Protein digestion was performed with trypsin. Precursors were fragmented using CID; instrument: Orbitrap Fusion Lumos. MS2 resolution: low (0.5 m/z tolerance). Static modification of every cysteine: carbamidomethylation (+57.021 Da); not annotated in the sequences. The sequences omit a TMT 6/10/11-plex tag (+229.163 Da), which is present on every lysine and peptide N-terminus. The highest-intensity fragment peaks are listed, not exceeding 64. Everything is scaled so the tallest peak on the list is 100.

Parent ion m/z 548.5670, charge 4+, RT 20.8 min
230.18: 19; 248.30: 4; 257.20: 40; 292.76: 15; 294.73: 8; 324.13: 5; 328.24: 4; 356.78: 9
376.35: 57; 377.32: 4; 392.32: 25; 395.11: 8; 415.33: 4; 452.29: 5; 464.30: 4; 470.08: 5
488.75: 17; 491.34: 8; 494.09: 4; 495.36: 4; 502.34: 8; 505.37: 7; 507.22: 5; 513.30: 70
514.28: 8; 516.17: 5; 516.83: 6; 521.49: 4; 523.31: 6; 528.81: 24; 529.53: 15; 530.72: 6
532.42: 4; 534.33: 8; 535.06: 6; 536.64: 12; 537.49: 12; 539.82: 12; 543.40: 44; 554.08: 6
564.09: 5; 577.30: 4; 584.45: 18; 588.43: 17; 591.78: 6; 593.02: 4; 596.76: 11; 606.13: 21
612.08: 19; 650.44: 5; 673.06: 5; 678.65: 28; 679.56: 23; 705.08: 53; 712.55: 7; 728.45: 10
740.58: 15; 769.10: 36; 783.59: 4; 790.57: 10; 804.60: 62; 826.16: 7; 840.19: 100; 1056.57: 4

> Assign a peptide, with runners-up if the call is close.
- ANSPEKPPEAGAAHK (0.99)

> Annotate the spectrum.
257.20 → y2++
292.76 → y3++
328.24 → y4++
356.78 → y5++
376.35 → y1
377.32 → y1 iso1
392.32 → y6++
415.33 → b2
488.75 → y10+++
495.36 → y2-H2O
502.34 → b3
505.37 → y8++
513.30 → y2
514.28 → y2 iso1
543.40 → b6++
554.08 → y9++
584.45 → y3
606.13 → b14+++
705.08 → b9++
712.55 → y5
728.45 → b5
740.58 → b10++
769.10 → b11++
783.59 → y6
804.60 → b12++
840.19 → b13++

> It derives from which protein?
Leucine-rich repeat and WD repeat-containing protein 1 (LRWD1, Q9UFC0), residues 210 to 224.

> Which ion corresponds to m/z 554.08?
Assignment for m/z 554.08: y9++, i.e. the last 9 residues (PPEAGAAHK), charge 2+.

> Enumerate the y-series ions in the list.
y1, y2, y3, y4, y5, y6, y8, y9 and y10.